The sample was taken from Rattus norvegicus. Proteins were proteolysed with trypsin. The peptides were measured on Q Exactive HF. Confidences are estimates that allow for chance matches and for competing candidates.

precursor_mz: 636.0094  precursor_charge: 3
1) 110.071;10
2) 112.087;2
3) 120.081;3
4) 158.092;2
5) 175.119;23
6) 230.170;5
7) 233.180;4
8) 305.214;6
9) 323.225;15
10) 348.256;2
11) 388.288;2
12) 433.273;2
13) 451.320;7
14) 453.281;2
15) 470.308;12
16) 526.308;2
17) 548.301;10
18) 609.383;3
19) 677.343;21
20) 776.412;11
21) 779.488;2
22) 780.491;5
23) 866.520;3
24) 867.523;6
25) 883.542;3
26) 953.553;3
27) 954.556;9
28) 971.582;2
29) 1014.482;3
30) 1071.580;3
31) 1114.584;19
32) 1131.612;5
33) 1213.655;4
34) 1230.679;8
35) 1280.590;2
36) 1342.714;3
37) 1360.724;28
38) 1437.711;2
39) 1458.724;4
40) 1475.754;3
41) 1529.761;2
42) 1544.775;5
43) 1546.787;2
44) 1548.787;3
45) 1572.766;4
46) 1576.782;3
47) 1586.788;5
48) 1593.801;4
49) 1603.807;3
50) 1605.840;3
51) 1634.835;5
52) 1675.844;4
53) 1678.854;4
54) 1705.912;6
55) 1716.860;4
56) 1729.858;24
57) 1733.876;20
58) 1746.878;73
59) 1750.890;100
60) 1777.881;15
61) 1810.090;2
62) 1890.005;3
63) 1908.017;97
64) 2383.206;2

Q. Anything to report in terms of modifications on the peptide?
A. Yes: a TMTpro tag on the N-terminus and carbamidomethylation on C6.

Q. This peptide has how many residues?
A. The peptide has 15 residues.

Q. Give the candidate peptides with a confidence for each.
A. (+304.21)-GADEVC(+57.02)SSGLRPVVR
Match confidence: very strong, 99%

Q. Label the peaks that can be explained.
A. 175.12 -> y1, 470.31 -> y4, 883.54 -> y8, 1544.78 -> y14, 433.27 -> b2, 548.30 -> b3, 677.34 -> b4, 776.41 -> b5, 158.09 -> y1-NH3, 453.28 -> y4-NH3, 609.38 -> y5-NH3, 779.49 -> y7-NH3, 866.52 -> y8-NH3, 953.55 -> y9-NH3, 112.09 -> imm(R-NH3), 305.21 -> tag ion

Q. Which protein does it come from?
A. Dual E2 ubiquitin-conjugating enzyme/E3 ubiquitin-protein ligase BIRC6 (Birc6, A0A0G2JZ53), residues 1305 to 1319.

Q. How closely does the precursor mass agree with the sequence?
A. theoretical_mz=636.0094; error=0.0 ppm.